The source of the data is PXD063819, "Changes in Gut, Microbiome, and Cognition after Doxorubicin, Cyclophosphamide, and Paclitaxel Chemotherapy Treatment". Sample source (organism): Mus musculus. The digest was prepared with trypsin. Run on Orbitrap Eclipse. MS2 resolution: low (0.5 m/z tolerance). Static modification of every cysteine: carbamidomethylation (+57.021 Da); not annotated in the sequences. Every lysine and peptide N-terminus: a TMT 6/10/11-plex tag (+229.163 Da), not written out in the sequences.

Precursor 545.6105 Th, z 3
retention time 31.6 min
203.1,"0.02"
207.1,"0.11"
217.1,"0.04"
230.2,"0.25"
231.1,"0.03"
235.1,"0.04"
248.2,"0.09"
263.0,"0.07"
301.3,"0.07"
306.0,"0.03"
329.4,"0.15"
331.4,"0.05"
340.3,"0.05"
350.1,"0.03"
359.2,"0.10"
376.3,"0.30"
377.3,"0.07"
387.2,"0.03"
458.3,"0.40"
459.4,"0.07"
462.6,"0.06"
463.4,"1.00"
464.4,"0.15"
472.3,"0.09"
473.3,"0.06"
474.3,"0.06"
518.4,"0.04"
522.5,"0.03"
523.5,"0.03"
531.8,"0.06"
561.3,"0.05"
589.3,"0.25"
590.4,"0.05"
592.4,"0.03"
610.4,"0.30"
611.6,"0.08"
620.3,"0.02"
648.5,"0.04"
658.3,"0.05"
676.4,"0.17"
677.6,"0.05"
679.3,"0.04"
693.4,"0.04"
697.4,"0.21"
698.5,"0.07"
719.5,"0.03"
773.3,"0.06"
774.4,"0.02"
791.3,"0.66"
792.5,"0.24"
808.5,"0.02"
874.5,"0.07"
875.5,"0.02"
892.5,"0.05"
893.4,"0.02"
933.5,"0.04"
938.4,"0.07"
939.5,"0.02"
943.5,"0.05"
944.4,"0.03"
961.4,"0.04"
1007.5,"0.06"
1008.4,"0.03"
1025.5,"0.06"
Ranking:
  VEMSDM(ox)SFSK [99%]
Mods: oxidation on M6
Molecular formula: C64[13C]8H117N13[15N]2O23S2
Calculated monoisotopic mass: 1633.8097 Da
Intensity explained: 70%
Bond coverage: 8 of 9
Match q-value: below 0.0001
Protein: Beta-2-microglobulin (B2m, P01887)
Position in protein: 69-78
Fragment matches:
m/z 463.4: y2
m/z 791.3: b5
m/z 458.3: b2
m/z 376.3: y1
m/z 610.4: y3
m/z 589.3: b3 or y8^2
m/z 792.5: b5 M+1
m/z 697.4: y4
m/z 676.4: b4
m/z 464.4: y2 M+1
m/z 329.4: b1
m/z 359.2: y1-NH3
m/z 611.6: y3 M+1
m/z 301.3: a1
m/z 938.4: b6
m/z 459.4: b2 M+1
m/z 698.5: y4 M+1
m/z 377.3: y1 M+1
m/z 1007.5: b7-H2O
m/z 1025.5: b7
m/z 561.3: a3
m/z 658.3: b4-H2O
m/z 1008.4: b7-H2O M+1
m/z 592.4: y3-H2O
m/z 939.5: b6 M+1